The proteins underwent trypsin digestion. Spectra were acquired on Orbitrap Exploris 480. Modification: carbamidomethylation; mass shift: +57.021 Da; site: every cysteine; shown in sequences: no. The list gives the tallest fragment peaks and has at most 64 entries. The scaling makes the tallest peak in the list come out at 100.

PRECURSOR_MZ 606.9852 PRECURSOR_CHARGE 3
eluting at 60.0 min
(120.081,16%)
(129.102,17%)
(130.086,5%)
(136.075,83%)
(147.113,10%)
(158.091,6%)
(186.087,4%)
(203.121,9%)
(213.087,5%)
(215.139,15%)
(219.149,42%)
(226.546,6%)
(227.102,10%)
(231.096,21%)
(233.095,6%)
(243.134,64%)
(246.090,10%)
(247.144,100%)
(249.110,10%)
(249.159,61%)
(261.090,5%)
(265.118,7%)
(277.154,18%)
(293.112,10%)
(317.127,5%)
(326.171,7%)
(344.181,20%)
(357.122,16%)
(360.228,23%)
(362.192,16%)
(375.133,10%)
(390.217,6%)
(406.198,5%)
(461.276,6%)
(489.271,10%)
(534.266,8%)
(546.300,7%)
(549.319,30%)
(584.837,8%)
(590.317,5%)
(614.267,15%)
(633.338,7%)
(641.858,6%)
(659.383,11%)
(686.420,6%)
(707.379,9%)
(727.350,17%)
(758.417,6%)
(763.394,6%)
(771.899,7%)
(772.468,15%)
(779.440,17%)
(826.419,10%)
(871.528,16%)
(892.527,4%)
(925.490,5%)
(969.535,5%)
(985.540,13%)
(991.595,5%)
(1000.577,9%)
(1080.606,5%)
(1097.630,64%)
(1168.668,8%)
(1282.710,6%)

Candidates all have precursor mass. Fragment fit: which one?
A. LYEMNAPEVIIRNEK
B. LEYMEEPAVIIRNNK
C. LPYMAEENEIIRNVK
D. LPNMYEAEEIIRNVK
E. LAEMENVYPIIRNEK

A = LYEMNAPEVIIRNEK.

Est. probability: 99%
Matched peaks:
| m/z | ion |
|---|---|
| 136.08 | imm Y |
| 1097.63 | y9 |
| 249.16 | a2 |
| 549.32 | y9^2 |
| 277.15 | b2 |
| 129.10 | y1-18 |
| 357.12 | int(EMN-18) |
| 871.53 | y7 |
| 772.47 | y6 |
| 659.38 | y5 |
| 147.11 | y1 |
| 375.13 | int(EMN) |
| 1000.58 | y8 |
| 707.38 | y12^2 |
| 584.84 | y10^2 |
| 1168.67 | y10 |
| 771.90 | y13^2 |
| 546.30 | y4 |
| 326.17 | int(PEV) |
| 1282.71 | y11 |
| 641.86 | y11^2 |
| 763.39 | b13-18^2 |
| 406.20 | b3 |
| 130.09 | y1-17 |
| 317.13 | int(MNA) |
| 1080.61 | y9-17 |
Likely interfering peptide: HFGSANLVVLPADHLVK (3+), giving b6 614.27, b7 727.35, y7 779.44, b8 826.42, y8 892.53, b9 925.49, y9 991.60